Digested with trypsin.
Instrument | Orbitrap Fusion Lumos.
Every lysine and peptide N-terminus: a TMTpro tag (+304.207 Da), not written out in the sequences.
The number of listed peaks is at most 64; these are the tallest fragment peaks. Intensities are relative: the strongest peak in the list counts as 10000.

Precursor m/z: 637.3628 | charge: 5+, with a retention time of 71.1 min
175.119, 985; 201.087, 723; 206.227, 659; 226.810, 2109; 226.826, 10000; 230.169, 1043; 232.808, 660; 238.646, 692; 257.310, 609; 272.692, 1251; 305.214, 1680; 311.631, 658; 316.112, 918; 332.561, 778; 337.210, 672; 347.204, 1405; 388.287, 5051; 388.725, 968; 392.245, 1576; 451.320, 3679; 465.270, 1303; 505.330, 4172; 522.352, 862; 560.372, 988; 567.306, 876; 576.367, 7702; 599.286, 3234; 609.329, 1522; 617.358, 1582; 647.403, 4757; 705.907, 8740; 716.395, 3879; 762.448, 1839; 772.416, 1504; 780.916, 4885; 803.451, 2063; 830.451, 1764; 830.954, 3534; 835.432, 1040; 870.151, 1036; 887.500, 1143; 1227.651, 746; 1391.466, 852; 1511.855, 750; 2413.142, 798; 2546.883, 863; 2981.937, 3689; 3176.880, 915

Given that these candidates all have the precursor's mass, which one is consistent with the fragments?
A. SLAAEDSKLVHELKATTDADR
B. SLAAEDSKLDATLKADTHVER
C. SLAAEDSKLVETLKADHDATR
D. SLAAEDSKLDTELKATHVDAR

C, that is, SLAAEDSKLVETLKADHDATR.

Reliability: confident, 99%
Labelled peaks:
175.119: y1
201.087: internal AE
305.214: whole tag
316.112: internal AED
347.204: y3
392.245: b1
505.330: b2
576.367: b3
599.286: y5
609.329: y8²⁺
647.403: b4
705.907: b8²⁺
716.395: y10²⁺
762.448: b9²⁺
780.916: y11²⁺
830.451: y12²⁺